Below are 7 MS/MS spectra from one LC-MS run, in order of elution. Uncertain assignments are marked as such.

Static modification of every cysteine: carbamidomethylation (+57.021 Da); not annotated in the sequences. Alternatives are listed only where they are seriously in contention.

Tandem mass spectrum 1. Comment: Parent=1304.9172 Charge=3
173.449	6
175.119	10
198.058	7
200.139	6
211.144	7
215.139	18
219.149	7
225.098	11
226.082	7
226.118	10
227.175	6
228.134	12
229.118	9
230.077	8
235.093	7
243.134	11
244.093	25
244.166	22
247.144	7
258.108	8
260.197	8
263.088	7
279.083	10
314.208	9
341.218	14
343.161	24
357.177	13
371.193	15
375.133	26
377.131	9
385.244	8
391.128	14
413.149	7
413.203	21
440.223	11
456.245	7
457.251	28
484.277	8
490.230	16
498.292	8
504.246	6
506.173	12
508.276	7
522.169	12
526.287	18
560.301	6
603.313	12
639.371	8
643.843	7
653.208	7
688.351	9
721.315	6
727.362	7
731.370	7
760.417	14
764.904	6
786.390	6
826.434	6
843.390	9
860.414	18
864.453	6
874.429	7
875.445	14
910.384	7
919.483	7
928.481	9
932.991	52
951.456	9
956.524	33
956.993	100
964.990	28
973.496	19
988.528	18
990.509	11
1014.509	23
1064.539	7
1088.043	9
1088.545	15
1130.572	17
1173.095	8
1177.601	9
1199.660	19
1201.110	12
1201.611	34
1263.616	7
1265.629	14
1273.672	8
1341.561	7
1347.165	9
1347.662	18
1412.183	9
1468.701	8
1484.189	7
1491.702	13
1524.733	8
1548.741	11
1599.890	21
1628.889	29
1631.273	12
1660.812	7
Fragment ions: y1 +R at 175.119, y4 +PQG at 457.251, y8 at 919.483, y10 +PN at 1130.572, y11²⁺ +R at 643.843, y13²⁺ +LE at 764.904, y15²⁺ +AQ at 864.453, y17²⁺ +GA at 928.481, y18²⁺ +G at 956.993, y19²⁺ +N[+0.9840] at 1014.509, y20²⁺ +F at 1088.043, y22²⁺ +GL at 1173.095, y23²⁺ +G at 1201.611, y25²⁺ +YE at 1347.662, y26²⁺ +E at 1412.183, y28²⁺ +LC at 1548.741, b2 +MM at 263.088, b3 +N at 377.131, b4 +E at 506.173, b5 +M[+15.9949] at 653.208, y4-NH3 at 440.223, a2 at 235.093, int. EGG-H2O at 226.082, int. GGL at 228.134, int. N[+0.9840]GG at 230.077, int. EGG at 244.093, int. EGGL at 357.177, int. QLE at 371.193, int. MNE at 375.133, int. NEM[+15.9949] at 391.128, int. MNEM[+15.9949] at 522.169, y20²⁺ M+1 at 1088.545
Candidates:
1) MMNEM[+15.9949]YLCEYEGGLFN[+0.9840]GGAAQLERPNAFLMPQGR picked at isotope +1 (confidence 90%)
Theoretical neutral mass: 3910.7245 Da | Bond coverage: 20 of 33 | Order not fixed by the main ion series: L7-C8, Y10-E11, G13-L14, G18-A19, A20-Q21, L22-E23, P25-N26, A27-M30, P31-G33

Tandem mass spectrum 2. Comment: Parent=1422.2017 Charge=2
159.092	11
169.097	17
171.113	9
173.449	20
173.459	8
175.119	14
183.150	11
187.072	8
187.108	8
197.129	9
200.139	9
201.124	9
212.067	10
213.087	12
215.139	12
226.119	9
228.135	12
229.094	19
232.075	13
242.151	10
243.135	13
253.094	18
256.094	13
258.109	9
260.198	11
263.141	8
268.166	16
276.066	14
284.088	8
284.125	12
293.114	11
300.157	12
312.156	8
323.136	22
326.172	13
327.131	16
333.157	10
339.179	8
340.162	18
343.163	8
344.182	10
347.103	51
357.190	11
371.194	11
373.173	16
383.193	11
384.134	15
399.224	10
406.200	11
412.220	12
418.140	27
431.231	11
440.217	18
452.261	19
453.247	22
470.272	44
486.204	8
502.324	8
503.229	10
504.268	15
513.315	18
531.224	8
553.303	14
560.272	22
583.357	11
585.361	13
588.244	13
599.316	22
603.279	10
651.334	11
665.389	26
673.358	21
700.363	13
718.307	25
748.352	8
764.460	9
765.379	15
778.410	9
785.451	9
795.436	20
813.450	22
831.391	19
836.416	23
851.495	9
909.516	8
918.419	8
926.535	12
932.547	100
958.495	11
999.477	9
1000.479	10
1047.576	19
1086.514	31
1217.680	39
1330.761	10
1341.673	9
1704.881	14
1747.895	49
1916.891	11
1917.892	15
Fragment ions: y4 at 504.268, y5 +F at 651.334, y6 +N at 765.379, y7 +A at 836.416, y8 +Y at 999.477, y9 +S at 1086.514, y16 at 1917.892, b2 +NN at 229.094, b3 +K at 357.190, b4 +L at 470.272, b5 +E at 599.316, b6 +T at 700.363, b7 +I at 813.450, b8 +I at 926.535, y3-H2O at 373.173, y6-NH3 at 748.352, b2-NH3 at 212.067, b3-H2O at 339.179, b3-NH3 at 340.162, b4-H2O at 452.261, b4-NH3 at 453.247, b7-H2O at 795.436, a7 at 785.451, int. IPD at 326.172, int. ANF at 333.157, int. LET at 344.182, y8 M+1 at 1000.479
Candidates:
1) NNKLETIIPDN[+0.9840]LYDISYANFIEDK (confidence 85%)
2) NNKLETIIPDNLYDISYANFIEDK picked at isotope +1 (confidence 5%)
Theoretical neutral mass: 2842.3913 Da | Mass error: -0.9 ppm | Bond coverage: 13 of 23 | Order not fixed by the main ion series: P9-I15, I21-K24

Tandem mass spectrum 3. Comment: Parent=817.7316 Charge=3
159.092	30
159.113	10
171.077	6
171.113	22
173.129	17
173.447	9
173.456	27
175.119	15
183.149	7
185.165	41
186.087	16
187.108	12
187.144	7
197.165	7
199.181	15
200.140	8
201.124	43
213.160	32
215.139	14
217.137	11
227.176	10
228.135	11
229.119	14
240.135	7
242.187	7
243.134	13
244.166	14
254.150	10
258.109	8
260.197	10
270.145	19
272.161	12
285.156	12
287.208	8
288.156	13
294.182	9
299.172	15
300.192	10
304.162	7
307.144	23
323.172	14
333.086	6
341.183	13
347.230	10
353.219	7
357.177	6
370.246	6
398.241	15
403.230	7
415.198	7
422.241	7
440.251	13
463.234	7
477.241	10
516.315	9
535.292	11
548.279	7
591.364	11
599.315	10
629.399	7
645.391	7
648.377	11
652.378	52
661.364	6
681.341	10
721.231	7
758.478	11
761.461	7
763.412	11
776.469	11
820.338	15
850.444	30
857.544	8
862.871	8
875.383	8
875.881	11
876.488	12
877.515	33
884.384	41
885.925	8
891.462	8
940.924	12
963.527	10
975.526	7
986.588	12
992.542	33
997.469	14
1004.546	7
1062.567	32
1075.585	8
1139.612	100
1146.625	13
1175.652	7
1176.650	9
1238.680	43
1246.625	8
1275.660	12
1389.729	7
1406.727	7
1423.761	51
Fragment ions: y2 +CK at 307.144, y4 +GV at 463.234, y6 +AF at 681.341, y16²⁺ at 884.384, y17²⁺ +I at 940.924, y18²⁺ +I at 997.469, b2 +GL at 171.113, b3 +T at 272.161, y16-H2O²⁺ at 875.383, b3-H2O at 254.150, b4-H2O at 341.183, b5-H2O at 440.251, a3 at 244.166, y16-H2O²⁺ M+1 at 875.881
Candidates:
1) GLTSVIIPSTVESIGYDAFGVCK, carrying a calcium ion in place of two protons (+37.947 Da) at an undetermined site (confidence 40%)

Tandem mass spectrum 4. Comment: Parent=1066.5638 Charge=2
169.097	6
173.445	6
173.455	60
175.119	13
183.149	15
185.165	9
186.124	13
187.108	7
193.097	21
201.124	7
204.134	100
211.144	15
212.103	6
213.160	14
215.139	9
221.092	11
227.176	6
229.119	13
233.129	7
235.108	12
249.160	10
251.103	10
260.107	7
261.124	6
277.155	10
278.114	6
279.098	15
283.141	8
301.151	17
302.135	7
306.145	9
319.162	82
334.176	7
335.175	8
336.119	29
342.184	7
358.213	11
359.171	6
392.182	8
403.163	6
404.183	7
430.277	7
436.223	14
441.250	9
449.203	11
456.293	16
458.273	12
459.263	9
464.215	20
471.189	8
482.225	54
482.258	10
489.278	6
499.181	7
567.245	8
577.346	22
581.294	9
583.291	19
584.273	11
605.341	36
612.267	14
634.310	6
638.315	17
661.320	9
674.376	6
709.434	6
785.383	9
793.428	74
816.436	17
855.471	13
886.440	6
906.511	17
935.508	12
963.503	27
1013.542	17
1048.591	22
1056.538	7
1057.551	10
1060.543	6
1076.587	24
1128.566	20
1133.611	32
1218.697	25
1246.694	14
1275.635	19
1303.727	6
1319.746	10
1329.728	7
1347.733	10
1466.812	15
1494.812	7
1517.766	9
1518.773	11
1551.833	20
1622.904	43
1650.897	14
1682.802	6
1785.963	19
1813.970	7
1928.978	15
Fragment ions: y2 +GK at 204.134, y3 +N[+0.9840] at 319.162, y4 +Y at 482.225, y5 +V at 581.294, y6 +G at 638.315, y7 +F at 785.383, y8 +T at 886.440, y10 +GL at 1056.538, b4 at 458.273, b5 +F at 605.341, b7 +PN at 816.436, b8 +F at 963.503, b9 +I at 1076.587, b10 +G at 1133.611, b11 +L at 1246.694, b12 +T at 1347.733, b12²⁺ at 674.376, b13 +F at 1494.812, b14 +G at 1551.833, b15 +V at 1650.897, b16 +Y at 1813.970, b17 +N[+0.9840] at 1928.978, y2-H2O at 186.124, y2-NH3 at 187.108, y3-H2O at 301.151, y3-NH3 at 302.135, y4-H2O at 464.215, b4-NH3 at 441.250, b12-H2O at 1329.728, a4 at 430.277, a5 at 577.346, a8 at 935.508, a9 at 1048.591, a11 at 1218.697, a12 at 1319.746, a13 at 1466.812, a15 at 1622.904, a16 at 1785.963, p-H2O²⁺ at 1057.551, int. TFG at 306.145, int. YN[+0.9840]G at 336.119, int. IFP at 358.213, int. FPN at 359.171, int. TIFP at 459.263
Candidates:
1) RSTIFPNFIGLTFGVYN[+0.9840]GK (confidence 99%)
Theoretical neutral mass: 2131.1102 Da | Mass error: +1.3 ppm | Bond coverage: 13 of 18 | Order not fixed by the main ion series: R1-I4, P6-N7, G18-K19

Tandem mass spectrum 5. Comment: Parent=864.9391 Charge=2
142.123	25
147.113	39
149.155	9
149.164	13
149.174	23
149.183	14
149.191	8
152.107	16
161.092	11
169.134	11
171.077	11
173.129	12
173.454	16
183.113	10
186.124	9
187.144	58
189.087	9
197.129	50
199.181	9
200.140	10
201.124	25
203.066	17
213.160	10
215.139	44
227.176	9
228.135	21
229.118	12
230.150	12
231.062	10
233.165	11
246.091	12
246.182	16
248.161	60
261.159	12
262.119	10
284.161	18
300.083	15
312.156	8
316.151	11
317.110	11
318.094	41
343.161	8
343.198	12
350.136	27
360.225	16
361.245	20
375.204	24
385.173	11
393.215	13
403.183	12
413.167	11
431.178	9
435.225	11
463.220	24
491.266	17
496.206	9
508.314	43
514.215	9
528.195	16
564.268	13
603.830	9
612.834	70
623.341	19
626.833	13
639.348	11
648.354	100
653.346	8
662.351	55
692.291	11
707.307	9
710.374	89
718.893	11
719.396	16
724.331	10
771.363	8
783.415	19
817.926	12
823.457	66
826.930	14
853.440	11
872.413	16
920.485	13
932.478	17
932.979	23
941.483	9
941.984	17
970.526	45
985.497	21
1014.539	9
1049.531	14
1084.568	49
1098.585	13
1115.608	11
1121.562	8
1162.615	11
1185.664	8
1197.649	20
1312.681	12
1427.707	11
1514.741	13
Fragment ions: y1 +K at 147.113, y2 +T at 248.161, y3 +I at 361.245, y4 +F at 508.314, y5 +D at 623.341, y6 +S at 710.374, y7 +I at 823.457, y8 +F at 970.526, y9 +N at 1084.568, y10 +L at 1197.649, y11 +D at 1312.681, y12 +N[+0.9840] at 1427.707, y13 +S at 1514.741, b2 +LT at 215.139, y2-H2O at 230.150, b2-H2O at 197.129, b3-H2O at 284.161, b5-H2O at 514.215, a2 at 187.144, int. SN[+0.9840]D-H2O at 300.083, int. ISD at 316.151, int. SN[+0.9840]D at 318.094, int. DLN at 343.161, int. SDF at 350.136, int. LNF at 375.204, int. SN[+0.9840]DL at 431.178, int. FISD at 463.220
Candidates:
1) LTSN[+0.9840]DLNFISDFITK (confidence 99%)
Theoretical neutral mass: 1727.8618 Da | Mass error: +1.1 ppm | Bond coverage: 13 of 14 | Order not fixed by the main ion series: L1-T2

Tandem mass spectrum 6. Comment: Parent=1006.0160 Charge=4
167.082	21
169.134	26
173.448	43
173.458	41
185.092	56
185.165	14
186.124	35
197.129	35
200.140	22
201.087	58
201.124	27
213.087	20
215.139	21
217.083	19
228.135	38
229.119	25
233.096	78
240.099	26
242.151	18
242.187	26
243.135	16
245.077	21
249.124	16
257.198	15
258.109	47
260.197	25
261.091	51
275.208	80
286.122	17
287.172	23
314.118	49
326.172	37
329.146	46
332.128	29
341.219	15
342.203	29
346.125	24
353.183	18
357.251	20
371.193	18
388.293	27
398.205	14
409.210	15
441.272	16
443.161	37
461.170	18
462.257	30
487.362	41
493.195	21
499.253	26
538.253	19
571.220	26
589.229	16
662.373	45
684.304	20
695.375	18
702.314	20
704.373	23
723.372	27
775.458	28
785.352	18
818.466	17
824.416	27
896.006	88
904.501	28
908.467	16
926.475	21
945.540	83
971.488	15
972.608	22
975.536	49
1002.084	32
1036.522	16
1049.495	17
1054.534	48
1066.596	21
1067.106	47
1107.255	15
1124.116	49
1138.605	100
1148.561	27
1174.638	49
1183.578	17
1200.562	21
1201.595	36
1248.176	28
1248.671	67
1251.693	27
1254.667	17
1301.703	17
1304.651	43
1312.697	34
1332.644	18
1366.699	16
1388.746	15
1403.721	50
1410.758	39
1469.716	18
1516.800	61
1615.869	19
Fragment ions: y2 +KK at 275.208, y3 +I at 388.293, y4 +V at 487.362, y9 at 972.608, y16²⁺ at 896.006, y17²⁺ +V at 945.540, y18²⁺ +I at 1002.084, y19²⁺ +E at 1066.596, y20²⁺ +D at 1124.116, y21²⁺ +T at 1174.638, y22²⁺ +F at 1248.176, y23²⁺ +E at 1312.697, y25²⁺ +PV at 1410.758, y27²⁺ +PD at 1516.800, b2 +EM at 261.091, b3 +A at 332.128, b4 +E at 461.170, b5 +Q at 589.229, b6 +L at 702.314, b11 at 1200.562, y2-H2O at 257.198, b3-H2O at 314.118, b4-H2O at 443.161, b5-H2O at 571.220, b6-H2O at 684.304, b7-H2O at 785.352, a2 at 233.096, int. TGK at 287.172, int. PVE at 326.172, int. AEQ at 329.146, int. EIV at 342.203, int. TDE at 346.125, int. EQL-H2O at 353.183, int. EQL at 371.193, int. GKPD at 398.205, int. PDPV at 409.210, int. IIDV at 441.272, int. EFTD at 493.195, int. PDPVE at 538.253, y19²⁺ M+1 at 1067.106, y22²⁺ M+1 at 1248.671
Candidates:
1) EMAEQLTGKPDPVEFTDEIVGVVEYRDGSIIDVIKK picked at isotope +1 (confidence 99%)
Theoretical neutral mass: 4019.0449 Da | Bond coverage: 19 of 35 | Order not fixed by the main ion series: E1-M2, T7-K9, P10-D11, P12-V13, G21-D27, G28-D32

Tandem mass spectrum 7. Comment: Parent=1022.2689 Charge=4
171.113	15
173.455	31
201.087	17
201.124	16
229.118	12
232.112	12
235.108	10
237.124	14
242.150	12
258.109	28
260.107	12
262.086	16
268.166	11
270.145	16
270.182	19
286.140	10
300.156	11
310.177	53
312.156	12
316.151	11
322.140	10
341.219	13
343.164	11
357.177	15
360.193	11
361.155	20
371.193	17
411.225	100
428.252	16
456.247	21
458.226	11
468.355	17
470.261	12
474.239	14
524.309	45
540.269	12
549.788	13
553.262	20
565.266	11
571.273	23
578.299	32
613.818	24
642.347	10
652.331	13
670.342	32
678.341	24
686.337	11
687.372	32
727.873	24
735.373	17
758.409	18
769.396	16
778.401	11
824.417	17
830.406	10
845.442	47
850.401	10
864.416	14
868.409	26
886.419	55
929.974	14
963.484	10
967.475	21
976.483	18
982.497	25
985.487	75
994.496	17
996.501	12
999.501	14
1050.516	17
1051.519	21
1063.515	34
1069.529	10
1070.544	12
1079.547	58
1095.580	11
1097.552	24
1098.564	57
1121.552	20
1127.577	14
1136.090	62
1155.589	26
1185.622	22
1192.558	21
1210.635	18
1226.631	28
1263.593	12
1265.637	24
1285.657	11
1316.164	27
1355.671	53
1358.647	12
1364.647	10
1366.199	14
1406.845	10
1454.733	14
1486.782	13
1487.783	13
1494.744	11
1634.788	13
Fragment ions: y2 +YK at 310.177, y3 +T at 411.225, y4 +I at 524.309, y5 +Y at 687.372, y6 +A at 758.409, y7 +S at 845.442, y8 +M at 976.483, y9 +S at 1063.515, y10 +E at 1192.558, y11 +A at 1263.593, y12 +T at 1364.647, y17²⁺ at 929.974, y18²⁺ +E at 994.496, y20²⁺ +IG at 1079.547, y21²⁺ +L at 1136.090, y22²⁺ +V at 1185.622, y23²⁺ +C at 1265.637, y24²⁺ +T at 1316.164, y28³⁺ at 996.501, b3 +VGL at 270.182, b4 +A at 341.219, b5 +D at 456.247, b6 +D at 571.273, b7 +V at 670.342, b9 +SE at 886.419, b10 +V at 985.487, b11 +L at 1098.564, b12 +G at 1155.589, b13 +A at 1226.631, b14 +E at 1355.671, b15 +V at 1454.733, y6-NH3²⁺ at 371.193, y20-H2O²⁺ at 1070.544, y21-NH3²⁺ at 1127.577, b6-H2O at 553.262, b7-H2O at 652.331, b9-H2O at 868.409, b10-H2O at 967.475, a5 at 428.252, a7 at 642.347, int. GL at 171.113, int. AE at 201.087, int. VT at 201.124, int. EV at 229.118, int. CV-CO at 232.112, int. AY at 235.108, int. GLA at 242.150, int. GAE at 258.109, int. CV at 260.107, int. TC at 262.086, int. PGL at 268.166, int. LAD at 300.156, int. VSE at 316.151, int. SAY at 322.140, int. GLAD at 357.177, int. VTC at 361.155, int. TCVL at 474.239
Candidates:
1) VGLADDVSEVLGAEVTCVLIGERPGLATAESMSAYITYK picked at isotope +1 (confidence 99%)
Theoretical neutral mass: 4084.0384 Da | Bond coverage: 29 of 38 | Order not fixed by the main ion series: V1-L3, S8-E9, I20-G21, R23-A27, Y38-K39

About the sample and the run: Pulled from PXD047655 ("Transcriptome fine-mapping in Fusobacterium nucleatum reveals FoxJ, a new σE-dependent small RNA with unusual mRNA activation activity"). Taxonomy: Fusobacterium nucleatum subsp. nucleatum ATCC 23726. Sample conditions: strain: ATCC 23726; material: cells; genome: NZ_CP028109.1. The proteins had been digested by trypsin. Spectra from Orbitrap Fusion, fragmentation method HCD.